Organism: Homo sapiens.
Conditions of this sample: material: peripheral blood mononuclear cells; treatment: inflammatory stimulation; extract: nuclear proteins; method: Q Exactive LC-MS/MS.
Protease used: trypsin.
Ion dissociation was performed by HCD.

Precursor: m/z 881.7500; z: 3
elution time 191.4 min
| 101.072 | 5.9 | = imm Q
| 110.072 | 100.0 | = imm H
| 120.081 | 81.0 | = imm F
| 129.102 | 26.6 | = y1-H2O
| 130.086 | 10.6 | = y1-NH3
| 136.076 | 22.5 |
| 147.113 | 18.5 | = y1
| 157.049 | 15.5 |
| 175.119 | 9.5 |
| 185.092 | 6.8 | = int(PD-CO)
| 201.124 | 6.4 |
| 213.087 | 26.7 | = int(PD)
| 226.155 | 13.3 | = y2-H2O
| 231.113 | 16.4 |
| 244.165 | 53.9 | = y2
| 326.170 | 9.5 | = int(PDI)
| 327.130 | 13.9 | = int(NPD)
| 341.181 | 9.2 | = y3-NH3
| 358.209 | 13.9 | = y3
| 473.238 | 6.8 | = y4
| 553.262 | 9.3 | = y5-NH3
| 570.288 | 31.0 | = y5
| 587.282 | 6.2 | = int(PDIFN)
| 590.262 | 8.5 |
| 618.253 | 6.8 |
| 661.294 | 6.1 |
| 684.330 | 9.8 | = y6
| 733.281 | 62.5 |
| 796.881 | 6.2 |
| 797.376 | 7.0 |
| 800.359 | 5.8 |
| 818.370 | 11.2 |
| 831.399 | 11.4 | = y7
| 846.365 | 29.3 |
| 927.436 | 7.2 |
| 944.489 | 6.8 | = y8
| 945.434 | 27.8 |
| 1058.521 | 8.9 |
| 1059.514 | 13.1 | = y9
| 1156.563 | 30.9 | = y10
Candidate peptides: {"[+42.0106]-QFFMEDIVLANHPDIFNPDNPK": "good"}
Elemental formula: C121H175N29O36S | Theoretical neutral mass: 2642.2475 Da | Error: -7.3 ppm | Intensity explained: 67% | Protein match: Double-strand break repair protein MRE11 (MRE11, P49959) | Precursor neutral mass: 2642.228 Da | Order not fixed by the main ion series: Q1-H12